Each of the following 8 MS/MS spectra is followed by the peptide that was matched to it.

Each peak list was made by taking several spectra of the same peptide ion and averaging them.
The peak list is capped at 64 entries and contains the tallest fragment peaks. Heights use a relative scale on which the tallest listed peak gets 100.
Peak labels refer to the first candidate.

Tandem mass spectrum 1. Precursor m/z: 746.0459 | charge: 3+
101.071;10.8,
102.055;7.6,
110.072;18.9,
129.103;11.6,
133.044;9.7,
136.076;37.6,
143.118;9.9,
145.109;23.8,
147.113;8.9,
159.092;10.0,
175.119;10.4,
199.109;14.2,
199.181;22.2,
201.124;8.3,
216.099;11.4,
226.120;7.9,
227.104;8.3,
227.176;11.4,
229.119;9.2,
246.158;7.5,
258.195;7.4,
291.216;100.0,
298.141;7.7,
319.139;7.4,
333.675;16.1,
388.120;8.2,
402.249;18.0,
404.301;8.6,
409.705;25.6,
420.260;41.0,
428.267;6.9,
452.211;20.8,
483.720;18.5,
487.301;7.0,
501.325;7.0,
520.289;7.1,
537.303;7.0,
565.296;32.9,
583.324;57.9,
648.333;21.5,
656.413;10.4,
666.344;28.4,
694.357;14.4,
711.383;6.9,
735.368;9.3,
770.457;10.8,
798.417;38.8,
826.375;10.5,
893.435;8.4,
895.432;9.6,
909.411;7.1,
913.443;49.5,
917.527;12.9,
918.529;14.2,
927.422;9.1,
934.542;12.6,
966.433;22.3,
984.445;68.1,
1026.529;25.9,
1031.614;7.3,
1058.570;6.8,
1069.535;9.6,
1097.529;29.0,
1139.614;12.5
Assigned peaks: imm Q = 101.071, imm E = 102.055, imm C(cam) = 133.044, imm Y = 136.076, whole tag = 145.109, int IL-CO = 199.181, int ID-CO = 201.124, int SQ = 216.099, int IL = 227.176, int ID = 229.119, y1 = 291.216, y2-H2O = 402.249, y2 = 420.260, b2 = 452.211, a3 = 537.303, b3 = 565.296, y3 = 583.324, b4-H2O = 648.333, b4 = 666.344, y4-NH3 = 694.357, y4 = 711.383, y5 = 798.417, b5 = 826.375, y6-H2O = 895.432, b6-H2O = 909.411, y6 = 913.443, b6 = 927.422, b7-H2O = 966.433, b7 = 984.445, y7 = 1026.529, a8 = 1069.535, b8 = 1097.529, y8 = 1139.614
Peptide: (+144.10)-FC(+57.02)LTC(+57.02)TGILIDSQYEK(+144.10)
Certainty: firm, 99%
Modified residues: an iTRAQ 4-plex tag on the N-terminus, carbamidomethylation on C2, carbamidomethylation on C5 and an iTRAQ 4-plex tag on K16

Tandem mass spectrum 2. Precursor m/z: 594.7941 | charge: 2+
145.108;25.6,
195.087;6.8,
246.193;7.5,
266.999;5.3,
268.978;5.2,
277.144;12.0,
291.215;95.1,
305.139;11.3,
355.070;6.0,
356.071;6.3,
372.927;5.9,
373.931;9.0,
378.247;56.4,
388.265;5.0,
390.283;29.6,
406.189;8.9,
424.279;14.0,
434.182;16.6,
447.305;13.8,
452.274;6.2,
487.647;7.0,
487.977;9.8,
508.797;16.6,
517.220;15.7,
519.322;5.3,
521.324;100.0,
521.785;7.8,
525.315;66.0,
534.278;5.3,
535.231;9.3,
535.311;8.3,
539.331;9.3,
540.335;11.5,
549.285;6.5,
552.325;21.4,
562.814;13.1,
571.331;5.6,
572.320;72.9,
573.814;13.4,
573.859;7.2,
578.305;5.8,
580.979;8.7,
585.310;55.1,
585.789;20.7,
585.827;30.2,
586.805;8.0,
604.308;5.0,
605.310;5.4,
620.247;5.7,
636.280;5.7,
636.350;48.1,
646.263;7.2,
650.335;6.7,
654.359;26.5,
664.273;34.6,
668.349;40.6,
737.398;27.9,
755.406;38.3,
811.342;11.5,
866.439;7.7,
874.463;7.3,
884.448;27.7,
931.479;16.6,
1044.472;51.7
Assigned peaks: whole tag = 145.108, a1 = 277.144, y1 = 291.215, b1 = 305.139, y2 = 378.247, a2 = 406.189, b2 = 434.182, b3-H2O = 517.220, y3 = 525.315, b3 = 535.231, precursor-H2O 2+ = 585.789, a4 = 636.280, y4-H2O = 636.350, b4-H2O = 646.263, y4 = 654.359, b4 = 664.273, y5-H2O = 737.398, y5 = 755.406, b5 = 811.342, y6-H2O = 866.439, y6 = 884.448
Peptide: (+144.10)-C(+57.02)ETEFSK(+144.10)
Certainty: firm, 99%
Modified residues: an iTRAQ 4-plex tag on the N-terminus, carbamidomethylation on C1 and an iTRAQ 4-plex tag on K7

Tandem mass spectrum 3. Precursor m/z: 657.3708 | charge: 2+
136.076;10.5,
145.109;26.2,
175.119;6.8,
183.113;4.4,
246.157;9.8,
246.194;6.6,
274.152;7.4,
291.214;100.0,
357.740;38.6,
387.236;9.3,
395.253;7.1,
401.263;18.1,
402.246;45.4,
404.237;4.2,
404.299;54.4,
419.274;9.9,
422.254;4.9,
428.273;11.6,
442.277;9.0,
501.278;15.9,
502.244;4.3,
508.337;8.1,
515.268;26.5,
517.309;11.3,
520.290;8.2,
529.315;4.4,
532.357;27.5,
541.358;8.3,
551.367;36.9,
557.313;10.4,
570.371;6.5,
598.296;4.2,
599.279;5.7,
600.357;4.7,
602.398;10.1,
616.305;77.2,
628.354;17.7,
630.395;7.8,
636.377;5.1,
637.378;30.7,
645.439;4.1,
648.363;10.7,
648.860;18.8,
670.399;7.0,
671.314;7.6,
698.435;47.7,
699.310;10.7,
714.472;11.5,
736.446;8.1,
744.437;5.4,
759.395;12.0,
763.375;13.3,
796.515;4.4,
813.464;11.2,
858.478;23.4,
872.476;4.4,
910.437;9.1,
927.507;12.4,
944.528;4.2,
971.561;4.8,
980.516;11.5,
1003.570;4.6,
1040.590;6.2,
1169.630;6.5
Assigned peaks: whole tag = 145.109, a1 = 246.157, b1 = 274.152, y1 = 291.214, b2 = 387.236, y2 = 404.299, b3 = 501.278, y3 = 551.367, b4-H2O = 598.296, b4-NH3 = 599.279, b4 = 616.305, precursor-H2O 2+ = 648.363, precursor-NH3 2+ = 648.860, y4 = 698.435, b5 = 763.375, y5 = 813.464, b6 = 910.437, y6 = 927.507, y7 = 1040.590
Peptide: (+144.10)-ELNDFFLK(+144.10)
Certainty: firm, 99%
Modified residues: an iTRAQ 4-plex tag on the N-terminus and an iTRAQ 4-plex tag on K8

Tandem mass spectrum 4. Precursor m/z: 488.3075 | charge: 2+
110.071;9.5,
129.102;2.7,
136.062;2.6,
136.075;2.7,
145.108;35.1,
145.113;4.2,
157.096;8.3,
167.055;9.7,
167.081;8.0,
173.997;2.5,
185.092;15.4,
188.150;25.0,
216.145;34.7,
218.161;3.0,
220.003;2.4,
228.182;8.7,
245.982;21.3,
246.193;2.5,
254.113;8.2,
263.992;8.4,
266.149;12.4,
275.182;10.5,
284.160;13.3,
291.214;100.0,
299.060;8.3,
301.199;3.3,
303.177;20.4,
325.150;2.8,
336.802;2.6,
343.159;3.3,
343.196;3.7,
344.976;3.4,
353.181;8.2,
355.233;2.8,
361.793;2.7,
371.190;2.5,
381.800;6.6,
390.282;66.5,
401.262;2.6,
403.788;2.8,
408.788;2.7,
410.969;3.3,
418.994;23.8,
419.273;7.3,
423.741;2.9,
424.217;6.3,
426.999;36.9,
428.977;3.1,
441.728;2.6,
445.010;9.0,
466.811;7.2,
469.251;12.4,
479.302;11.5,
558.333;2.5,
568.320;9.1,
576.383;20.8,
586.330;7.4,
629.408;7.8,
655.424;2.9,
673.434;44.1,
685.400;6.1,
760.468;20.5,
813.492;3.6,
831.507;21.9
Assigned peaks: whole tag = 145.108, int SP-CO = 157.096, int SP-H2O = 167.081, int SP = 185.092, a1 = 188.150, b1 = 216.145, int PSV-H2O = 266.149, a2 = 275.182, int PSV = 284.160, y1 = 291.214, b2 = 303.177, int SPSV = 371.190, y2 = 390.282, b4-H2O = 469.251, precursor-H2O 2+ = 479.302, a5 = 558.333, b5-H2O = 568.320, y4 = 576.383, b5 = 586.330, y5-H2O = 655.424, y5 = 673.434, b6 = 685.400, y6 = 760.468
Peptide: (+144.10)-ASPSVVK(+144.10)
Certainty: firm, 99%
Modified residues: an iTRAQ 4-plex tag on the N-terminus and an iTRAQ 4-plex tag on K7

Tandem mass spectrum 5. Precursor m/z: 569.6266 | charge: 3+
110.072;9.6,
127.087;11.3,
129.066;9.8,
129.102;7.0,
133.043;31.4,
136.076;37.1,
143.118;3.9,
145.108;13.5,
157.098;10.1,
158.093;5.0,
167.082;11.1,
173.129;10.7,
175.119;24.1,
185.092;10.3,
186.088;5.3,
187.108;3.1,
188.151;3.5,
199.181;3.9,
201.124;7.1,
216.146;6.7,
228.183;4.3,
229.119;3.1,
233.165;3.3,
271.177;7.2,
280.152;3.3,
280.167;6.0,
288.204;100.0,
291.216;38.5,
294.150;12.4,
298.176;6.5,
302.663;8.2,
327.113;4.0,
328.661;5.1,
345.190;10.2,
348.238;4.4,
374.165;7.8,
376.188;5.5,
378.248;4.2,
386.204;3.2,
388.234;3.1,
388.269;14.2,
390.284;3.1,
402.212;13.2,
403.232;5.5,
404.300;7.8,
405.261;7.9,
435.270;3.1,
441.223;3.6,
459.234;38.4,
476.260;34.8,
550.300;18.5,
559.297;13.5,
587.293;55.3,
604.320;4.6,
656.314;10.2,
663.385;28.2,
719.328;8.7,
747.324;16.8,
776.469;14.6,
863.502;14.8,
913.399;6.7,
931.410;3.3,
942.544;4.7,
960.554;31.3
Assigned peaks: imm C(cam) = 133.043, whole tag = 145.108, int PS-CO = 157.098, y1-NH3 = 158.093, int PS-H2O = 167.082, int SL-CO = 173.129, y1 = 175.119, int PS = 185.092, int GQ = 186.088, a1 = 188.151, int SL = 201.124, b1 = 216.146, int DL = 229.119, y2-NH3 = 271.177, int PSL-H2O = 280.167, y2 = 288.204, int PSL = 298.176, b2 = 345.190, int LFD = 376.188, y3-NH3 = 386.204, b3 = 402.212, y3 = 403.232, b4-H2O = 441.223, b4 = 459.234, y4 = 550.300, a5 = 559.297, b5 = 587.293, y5 = 663.385, a6 = 719.328, b6 = 747.324, y6 = 776.469, y7 = 863.502, b8-H2O = 913.399, b8 = 931.410, y8-H2O = 942.544, y8 = 960.554
Peptide: (+144.10)-AEGGQC(+57.02)PSLLFDLR
Certainty: firm, 99%
Modified residues: an iTRAQ 4-plex tag on the N-terminus and carbamidomethylation on C6

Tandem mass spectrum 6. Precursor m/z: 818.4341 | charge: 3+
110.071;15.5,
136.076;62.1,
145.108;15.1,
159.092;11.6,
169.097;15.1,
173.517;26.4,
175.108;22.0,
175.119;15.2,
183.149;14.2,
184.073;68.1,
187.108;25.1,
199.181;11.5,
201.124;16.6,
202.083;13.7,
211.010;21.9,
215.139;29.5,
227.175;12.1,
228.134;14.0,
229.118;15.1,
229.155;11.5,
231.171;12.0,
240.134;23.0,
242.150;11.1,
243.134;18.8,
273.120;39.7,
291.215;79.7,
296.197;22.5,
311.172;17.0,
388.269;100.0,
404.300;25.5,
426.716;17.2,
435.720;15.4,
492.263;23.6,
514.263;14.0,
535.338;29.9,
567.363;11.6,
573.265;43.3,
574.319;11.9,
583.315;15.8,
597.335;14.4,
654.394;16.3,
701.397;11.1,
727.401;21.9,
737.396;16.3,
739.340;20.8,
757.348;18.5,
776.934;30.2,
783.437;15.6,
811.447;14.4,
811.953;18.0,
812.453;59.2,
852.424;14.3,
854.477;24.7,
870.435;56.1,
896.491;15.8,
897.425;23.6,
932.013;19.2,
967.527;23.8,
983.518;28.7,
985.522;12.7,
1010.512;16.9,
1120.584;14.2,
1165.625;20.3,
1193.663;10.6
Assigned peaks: whole tag = 145.108, y1 = 291.215, y2 = 388.269, y3 = 535.338, b4 = 573.265, y5 = 737.396, b6-H2O = 739.340, b6 = 757.348, y12-H2O 2+ = 783.437, b7-H2O = 852.424, b7 = 870.435, y6 = 897.425, y15-H2O 2+ = 932.013, b8 = 983.518, y7 = 1010.512, b10-H2O = 1165.625
Peptide: (+144.10)-DTPDPSIIISFILC(+57.02)SDFPK(+144.10)
Certainty: firm, 99%
Modified residues: an iTRAQ 4-plex tag on the N-terminus, carbamidomethylation on C14 and an iTRAQ 4-plex tag on K19

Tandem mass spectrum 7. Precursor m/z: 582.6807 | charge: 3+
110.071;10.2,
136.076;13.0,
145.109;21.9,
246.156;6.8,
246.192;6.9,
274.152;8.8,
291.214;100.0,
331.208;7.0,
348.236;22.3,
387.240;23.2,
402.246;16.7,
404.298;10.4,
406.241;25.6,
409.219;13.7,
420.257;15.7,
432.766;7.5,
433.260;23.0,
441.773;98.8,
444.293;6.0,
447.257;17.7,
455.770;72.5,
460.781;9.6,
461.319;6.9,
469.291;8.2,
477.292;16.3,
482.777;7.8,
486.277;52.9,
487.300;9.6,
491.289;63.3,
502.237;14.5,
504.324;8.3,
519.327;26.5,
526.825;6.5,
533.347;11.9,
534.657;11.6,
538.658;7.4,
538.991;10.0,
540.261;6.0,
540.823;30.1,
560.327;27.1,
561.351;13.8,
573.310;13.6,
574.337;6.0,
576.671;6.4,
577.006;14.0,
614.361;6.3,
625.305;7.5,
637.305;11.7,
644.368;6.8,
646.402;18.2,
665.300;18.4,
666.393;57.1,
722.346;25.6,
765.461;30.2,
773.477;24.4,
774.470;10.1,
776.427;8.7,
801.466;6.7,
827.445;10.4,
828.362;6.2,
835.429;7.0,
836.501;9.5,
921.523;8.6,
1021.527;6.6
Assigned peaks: imm H = 110.071, whole tag = 145.109, a1 = 246.156, b1 = 274.152, y1 = 291.214, b4 2+ = 387.240, y2 = 406.241, b5-NH3 2+ = 447.257, b5 2+ = 455.770, b6-NH3 2+ = 482.777, b6 2+ = 491.289, y3 = 519.327, b7 2+ = 540.823, precursor-H2O 3+ = 576.671, precursor-NH3 3+ = 577.006, b8 2+ = 614.361, y4 = 666.393, y5 = 765.461, b4 = 773.477, b4 isotope = 774.470, y6 = 836.501
Peptide: (+144.10)-EK(+144.10)LNHAVFIDK(+144.10)
Certainty: firm, 99%
Modified residues: an iTRAQ 4-plex tag on the N-terminus, an iTRAQ 4-plex tag on K2 and an iTRAQ 4-plex tag on K11

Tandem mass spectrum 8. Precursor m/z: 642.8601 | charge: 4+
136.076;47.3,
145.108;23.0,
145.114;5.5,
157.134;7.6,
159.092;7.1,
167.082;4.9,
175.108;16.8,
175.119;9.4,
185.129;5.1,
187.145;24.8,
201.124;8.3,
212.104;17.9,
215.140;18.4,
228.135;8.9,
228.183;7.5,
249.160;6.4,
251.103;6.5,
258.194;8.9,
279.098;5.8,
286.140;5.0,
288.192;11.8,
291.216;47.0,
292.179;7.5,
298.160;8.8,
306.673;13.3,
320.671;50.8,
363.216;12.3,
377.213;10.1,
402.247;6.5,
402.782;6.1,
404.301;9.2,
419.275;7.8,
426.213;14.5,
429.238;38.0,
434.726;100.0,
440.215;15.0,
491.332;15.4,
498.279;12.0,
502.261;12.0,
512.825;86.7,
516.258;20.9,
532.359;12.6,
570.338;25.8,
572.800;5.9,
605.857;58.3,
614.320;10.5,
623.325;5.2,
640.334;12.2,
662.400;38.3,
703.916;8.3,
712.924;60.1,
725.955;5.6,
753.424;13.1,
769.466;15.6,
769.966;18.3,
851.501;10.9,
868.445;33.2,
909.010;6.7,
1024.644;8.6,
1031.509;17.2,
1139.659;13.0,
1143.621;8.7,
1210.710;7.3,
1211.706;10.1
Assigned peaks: imm Y = 136.076, whole tag = 145.108, int LA-CO = 157.134, int LA = 185.129, int LT-CO = 187.145, int PN = 212.104, int LT = 215.140, int NI = 228.135, int DY-CO = 251.103, int DY = 279.098, y1 = 291.216, b1 = 292.179, b4 2+ = 320.671, b5 2+ = 377.213, y2-NH3 = 402.247, y4 2+ = 402.782, y2 = 419.275, b6-NH3 2+ = 426.213, b2 = 429.238, b6 2+ = 434.726, int PNID = 440.215, y6 2+ = 512.825, b7 2+ = 516.258, y3 = 532.359, y7 2+ = 570.338, b8 2+ = 572.800, y8 2+ = 605.857, b9-H2O 2+ = 614.320, b9 2+ = 623.325, b4 = 640.334, y9 2+ = 662.400, y10-H2O 2+ = 703.916, y10 2+ = 712.924, b5 = 753.424, y11 2+ = 769.466, y11 2+ isotope = 769.966, b6 = 868.445, y6 = 1024.644, b7 = 1031.509, y8 = 1210.710, y8 isotope = 1211.706
Peptide: (+144.10)-FHPNIDYLTLADGYK(+144.10)LQK(+144.10)
Certainty: firm, 99%
Modified residues: an iTRAQ 4-plex tag on the N-terminus, an iTRAQ 4-plex tag on K15 and an iTRAQ 4-plex tag on K18

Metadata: Sample organism: Plasmodium falciparum. MS/MS fragmentation: HCD.